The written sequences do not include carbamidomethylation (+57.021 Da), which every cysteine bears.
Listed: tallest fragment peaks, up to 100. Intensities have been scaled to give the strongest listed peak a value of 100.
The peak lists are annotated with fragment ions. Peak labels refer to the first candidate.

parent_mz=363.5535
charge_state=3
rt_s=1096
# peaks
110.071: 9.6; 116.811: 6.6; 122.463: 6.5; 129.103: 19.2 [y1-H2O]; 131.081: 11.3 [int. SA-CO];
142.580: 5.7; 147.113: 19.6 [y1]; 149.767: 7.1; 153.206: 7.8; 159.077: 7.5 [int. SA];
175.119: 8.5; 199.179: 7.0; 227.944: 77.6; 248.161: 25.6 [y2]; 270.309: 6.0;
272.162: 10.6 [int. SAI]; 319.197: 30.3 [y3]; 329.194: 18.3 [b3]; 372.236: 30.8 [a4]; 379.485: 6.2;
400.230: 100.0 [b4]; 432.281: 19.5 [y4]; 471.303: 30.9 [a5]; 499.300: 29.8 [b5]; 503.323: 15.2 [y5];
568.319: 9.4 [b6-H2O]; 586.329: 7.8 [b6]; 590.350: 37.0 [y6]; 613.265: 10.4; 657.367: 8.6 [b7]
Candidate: RTAAVSAIATK
Conf.: 99%
Modifications: none
Mass error: +3.4 ppm
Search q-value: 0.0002
Neutral mass: 1087.639 Da
Order not fixed by the main ion series: R1-A3

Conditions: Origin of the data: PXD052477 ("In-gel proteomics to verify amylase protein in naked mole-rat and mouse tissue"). Organisms in this study: Mus musculus and Heterocephalus glaber. The sample: extract: in-gel tryptic digest. Protease for the digest: trypsin. The mass spectrometer used was Orbitrap Exploris 480, with HCD as the fragmentation method.